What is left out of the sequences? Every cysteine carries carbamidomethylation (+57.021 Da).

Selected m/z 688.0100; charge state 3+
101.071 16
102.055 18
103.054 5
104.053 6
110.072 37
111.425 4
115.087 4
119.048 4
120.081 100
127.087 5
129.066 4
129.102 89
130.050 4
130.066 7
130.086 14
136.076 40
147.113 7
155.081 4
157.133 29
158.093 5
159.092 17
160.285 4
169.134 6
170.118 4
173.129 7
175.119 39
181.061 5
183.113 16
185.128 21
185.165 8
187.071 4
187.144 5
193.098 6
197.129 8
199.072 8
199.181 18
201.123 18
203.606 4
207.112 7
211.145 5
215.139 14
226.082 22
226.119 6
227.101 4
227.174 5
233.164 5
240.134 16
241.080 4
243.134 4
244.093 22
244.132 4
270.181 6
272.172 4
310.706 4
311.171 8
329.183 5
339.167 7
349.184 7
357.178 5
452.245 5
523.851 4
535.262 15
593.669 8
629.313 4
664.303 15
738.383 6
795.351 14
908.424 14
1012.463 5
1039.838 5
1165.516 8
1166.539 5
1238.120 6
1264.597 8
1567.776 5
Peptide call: ENLLAEKVEQLMEWSSR, highly likely
Theoretical neutral mass: 2061.0201 Da; Precursor error: -5.8 ppm; Backbone bonds with an ion: 10 of 16; Species: Homo sapiens; Precursor neutral mass: 2061.008 Da
Fragment assignments: 101.071 immonium Q; 102.055 a1; 104.053 immonium M; 158.093 y1-NH3; 159.092 immonium W; 175.119 y1; 226.082 b2-H2O; 244.093 b2; 329.183 a3; 339.167 b3-H2O; 349.184 y3; 357.178 b3; 452.245 b4-H2O; 535.262 y4; 664.303 y5; 795.351 y6; 908.424 y7; 1165.516 y9; 1264.597 y10

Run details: Sample organism: Homo sapiens. Conditions of this sample: material: fibroblast cells; treatment: interleukin 1-beta; extract: nuclear protein fraction; method: data-dependent LC-MS/MS, Q Exactive, label-free. The sample was digested using trypsin. Fragmentation used: HCD.